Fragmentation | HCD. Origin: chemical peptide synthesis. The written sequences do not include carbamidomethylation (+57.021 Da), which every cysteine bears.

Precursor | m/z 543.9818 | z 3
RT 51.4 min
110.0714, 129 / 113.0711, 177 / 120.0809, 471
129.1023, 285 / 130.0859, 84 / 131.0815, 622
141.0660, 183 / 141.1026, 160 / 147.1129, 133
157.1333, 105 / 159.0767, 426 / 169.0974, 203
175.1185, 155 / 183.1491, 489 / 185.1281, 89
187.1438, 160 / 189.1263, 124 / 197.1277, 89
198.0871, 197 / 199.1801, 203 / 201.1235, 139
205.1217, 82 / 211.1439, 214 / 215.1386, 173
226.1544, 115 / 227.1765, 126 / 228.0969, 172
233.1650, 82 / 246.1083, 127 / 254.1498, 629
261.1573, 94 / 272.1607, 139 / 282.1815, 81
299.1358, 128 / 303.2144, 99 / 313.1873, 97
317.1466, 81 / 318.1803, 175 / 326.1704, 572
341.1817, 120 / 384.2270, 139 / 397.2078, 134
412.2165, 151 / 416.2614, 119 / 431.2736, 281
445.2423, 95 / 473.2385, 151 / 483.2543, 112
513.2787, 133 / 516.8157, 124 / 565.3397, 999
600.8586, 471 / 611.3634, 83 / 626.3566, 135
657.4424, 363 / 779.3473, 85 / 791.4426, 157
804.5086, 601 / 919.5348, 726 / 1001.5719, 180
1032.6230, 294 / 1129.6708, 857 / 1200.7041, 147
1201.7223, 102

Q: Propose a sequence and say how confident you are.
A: ASGTLAPLDFLLQRK
Confidence: very high, 99%

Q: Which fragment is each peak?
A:
565.3397: y9(2+)
1129.6708: y9
919.5348: y7
254.1498: internal GTL-H2O
131.0815: a2
804.5086: y6
326.1704: internal PLD
183.1491: internal PL-CO
120.0809: immonium F
600.8586: y10(2+)
159.0767: b2
657.4424: y5
1032.6230: y8
129.1023: y1-H2O
431.2736: y3
211.1439: internal PL
169.0974: internal AP
199.1801: internal LL-CO
198.0871: b3-H2O
141.0660: b2-H2O
215.1386: internal TL
228.0969: internal SGT-H2O
187.1438: internal TL-CO
141.1026: internal AP-CO
473.2385: internal PLDF
412.2165: b5-H2O
1200.7041: y10
272.1607: internal GTL
397.2078: internal APLD
147.1129: y1
299.1358: b4-H2O
246.1083: internal SGT
227.1765: internal LL
516.8157: y8(2+)
483.2543: b6-H2O
157.1333: internal LA-CO
303.2144: y2
185.1281: internal LA
197.1277: internal TL-H2O
130.0859: y1-NH3
282.1815: internal LAP
317.1466: b4

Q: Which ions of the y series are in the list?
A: y1, y2, y3, y5, y6, y7, y8, y9 and y10.

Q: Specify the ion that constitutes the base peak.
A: The ion observed at m/z 565.3397 is y9(2+). It represents the last 9 residues (PLDFLLQRK), charge 2+.